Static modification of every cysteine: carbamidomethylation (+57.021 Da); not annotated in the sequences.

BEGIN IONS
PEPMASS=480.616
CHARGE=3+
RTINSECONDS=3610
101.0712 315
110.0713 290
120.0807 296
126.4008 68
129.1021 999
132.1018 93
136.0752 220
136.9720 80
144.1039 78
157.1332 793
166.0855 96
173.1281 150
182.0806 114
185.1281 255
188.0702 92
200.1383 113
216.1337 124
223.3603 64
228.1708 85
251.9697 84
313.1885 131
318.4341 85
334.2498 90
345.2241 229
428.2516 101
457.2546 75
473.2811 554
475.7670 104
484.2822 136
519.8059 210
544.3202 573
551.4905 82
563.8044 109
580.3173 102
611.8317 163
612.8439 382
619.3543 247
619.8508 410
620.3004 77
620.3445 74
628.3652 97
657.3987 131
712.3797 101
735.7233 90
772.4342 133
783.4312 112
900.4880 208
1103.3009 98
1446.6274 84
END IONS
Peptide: ALQVKQDLAQGRL
Certainty: 99%
Close rivals: none
Mods: none
Matched intensity: 49%
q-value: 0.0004
Taxon: Homo sapiens
Observed mass: 1438.826 Da
Annotated peaks: y1 = 132.1018, y3 = 345.2241, y4 = 473.2811, y5 = 544.3202, y6 = 657.3987, y7 = 772.4342, y8 = 900.4880, y11 2+ = 628.3652, b2 = 185.1281, b3 = 313.1885, b7 = 783.4312, b9 2+ = 484.2822, y11-H2O 2+ = 619.3543, y11-NH3 2+ = 619.8508, b9-NH3 2+ = 475.7670, a2 = 157.1332, int VK = 228.1708, imm Q = 101.0712

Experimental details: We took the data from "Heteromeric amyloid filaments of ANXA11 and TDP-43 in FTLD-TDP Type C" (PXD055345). Material from Homo sapiens was analysed. Conditions of this sample: material: prefrontal cortex, sarkosyl-insoluble filament extract; clinical group: FTLD-TDP type C; extract: sarkosyl-insoluble, chymotrypsin digest; fraction: 5. The digesting enzyme was chymotrypsin. Which instrument and fragmentation? Q Exactive Plus and HCD.